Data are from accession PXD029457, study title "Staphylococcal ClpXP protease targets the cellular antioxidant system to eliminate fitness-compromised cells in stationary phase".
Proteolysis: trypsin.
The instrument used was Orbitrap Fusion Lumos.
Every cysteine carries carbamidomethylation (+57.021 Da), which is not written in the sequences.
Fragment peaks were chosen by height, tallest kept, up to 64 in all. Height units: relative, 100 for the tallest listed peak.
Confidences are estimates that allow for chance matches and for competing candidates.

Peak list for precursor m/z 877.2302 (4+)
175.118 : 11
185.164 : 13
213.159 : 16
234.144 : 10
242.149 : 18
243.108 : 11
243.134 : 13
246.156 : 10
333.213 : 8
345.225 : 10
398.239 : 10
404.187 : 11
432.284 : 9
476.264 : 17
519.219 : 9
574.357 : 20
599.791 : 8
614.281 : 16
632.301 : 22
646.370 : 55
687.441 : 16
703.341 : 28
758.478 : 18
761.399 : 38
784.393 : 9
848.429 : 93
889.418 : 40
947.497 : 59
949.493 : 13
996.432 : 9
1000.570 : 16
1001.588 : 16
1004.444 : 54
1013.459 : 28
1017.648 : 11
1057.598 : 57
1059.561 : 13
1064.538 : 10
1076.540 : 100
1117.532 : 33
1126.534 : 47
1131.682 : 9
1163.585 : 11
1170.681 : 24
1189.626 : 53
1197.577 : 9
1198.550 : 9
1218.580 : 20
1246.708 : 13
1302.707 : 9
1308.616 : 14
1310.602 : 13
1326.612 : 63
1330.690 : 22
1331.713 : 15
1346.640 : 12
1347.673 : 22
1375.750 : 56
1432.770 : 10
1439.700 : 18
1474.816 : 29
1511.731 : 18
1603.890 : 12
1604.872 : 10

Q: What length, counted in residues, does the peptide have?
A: Peptide length = 34 residues.

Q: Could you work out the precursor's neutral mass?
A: It is 3504.892 Da, since (m/z − 1.00728) × 4 gives that value.

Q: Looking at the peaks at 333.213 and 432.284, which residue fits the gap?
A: The gap equals 99.071 and corresponds to valine (V), which has a residue mass of 99.068.

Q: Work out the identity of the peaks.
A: y2 234.14; y3 333.21; y4 432.28; y6 574.36; y7 687.44; y8 758.48; y11 1000.57; y12 1057.60; y13 1170.68; y14 1330.69; b2 213.16; b9 1017.65; b10 1131.68; b11 1246.71; b12 1375.75; b13 1474.82; b14 1603.89; a2 185.16; internal AAV 242.15; internal GGQ 243.11

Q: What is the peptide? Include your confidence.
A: VLVTLLHQLNDEVETGLTSLCIGGGQAIAAVVSK
Probability: 99%